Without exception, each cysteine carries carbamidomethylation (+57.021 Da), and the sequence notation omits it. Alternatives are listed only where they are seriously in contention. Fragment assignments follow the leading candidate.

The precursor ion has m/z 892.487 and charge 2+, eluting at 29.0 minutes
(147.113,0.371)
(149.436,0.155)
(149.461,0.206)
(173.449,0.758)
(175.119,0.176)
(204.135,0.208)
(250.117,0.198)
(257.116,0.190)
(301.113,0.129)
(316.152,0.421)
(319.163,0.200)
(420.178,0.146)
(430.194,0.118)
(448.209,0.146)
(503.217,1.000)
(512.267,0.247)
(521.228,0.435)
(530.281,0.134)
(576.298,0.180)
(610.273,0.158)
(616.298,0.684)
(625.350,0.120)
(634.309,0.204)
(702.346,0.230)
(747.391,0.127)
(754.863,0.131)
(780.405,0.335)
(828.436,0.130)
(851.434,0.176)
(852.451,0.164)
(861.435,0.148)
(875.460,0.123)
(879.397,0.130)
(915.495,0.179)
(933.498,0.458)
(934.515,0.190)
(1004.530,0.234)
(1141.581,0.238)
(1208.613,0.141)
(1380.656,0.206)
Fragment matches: y1 147.113 | y2 204.135 | y3 319.163 | y4 448.209 | y5 576.298 | y8 933.498 | y9 1004.530 | y10 1141.581 | b3 316.152 | b5 530.281 | y4-18 430.194 | y8-18 915.495 | b5-18 512.267 | b6-18 625.350
Candidate peptides:
* SDIITLHAPFIKEN(deam)GK (prob. 0.98)
Modifications: deamidation on N14
Theoretical neutral mass: 1782.9516 Da
Explained intensity: 33%
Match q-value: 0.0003
From protein: 4-phosphoerythronate dehydrogenase (pdxB, D5RE86)
Residues: 201-216
Taxon: Fusobacterium nucleatum

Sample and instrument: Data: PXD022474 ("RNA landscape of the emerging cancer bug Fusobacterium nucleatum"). The biological source of the sample is Fusobacterium nucleatum subsp. nucleatum ATCC 23726. Recorded for this sample: strain: ATCC 23726. Protease for the digest: trypsin. MS/MS on Orbitrap Fusion, fragmentation by HCD.